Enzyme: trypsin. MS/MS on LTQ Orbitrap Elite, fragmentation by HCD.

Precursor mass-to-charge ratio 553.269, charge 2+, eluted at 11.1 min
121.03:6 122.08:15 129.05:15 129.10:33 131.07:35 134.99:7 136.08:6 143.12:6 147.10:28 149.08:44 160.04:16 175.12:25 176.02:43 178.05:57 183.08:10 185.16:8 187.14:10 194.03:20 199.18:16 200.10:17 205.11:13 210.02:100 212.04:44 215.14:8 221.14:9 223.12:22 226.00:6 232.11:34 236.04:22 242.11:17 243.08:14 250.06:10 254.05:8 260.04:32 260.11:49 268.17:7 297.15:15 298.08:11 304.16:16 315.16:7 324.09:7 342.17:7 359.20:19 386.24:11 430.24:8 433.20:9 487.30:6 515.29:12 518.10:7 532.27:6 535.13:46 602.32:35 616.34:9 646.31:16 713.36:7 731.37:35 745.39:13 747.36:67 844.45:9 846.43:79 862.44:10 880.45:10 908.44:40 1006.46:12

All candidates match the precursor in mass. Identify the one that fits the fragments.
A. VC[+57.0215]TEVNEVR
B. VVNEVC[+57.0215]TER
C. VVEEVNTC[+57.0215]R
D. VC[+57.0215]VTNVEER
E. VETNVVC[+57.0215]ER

Select D (VC[+57.0215]VTNVEER).

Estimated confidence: 99%
Fragment ions: y7 (846.43), y6 (747.36), b2 (260.11), a2 (232.11), y1 (175.12), y5 (646.31), y2 (304.16), internal VTN-H2O (297.15), y8 (1006.46), y3 (433.20), internal VTN (315.16), y4 (532.27)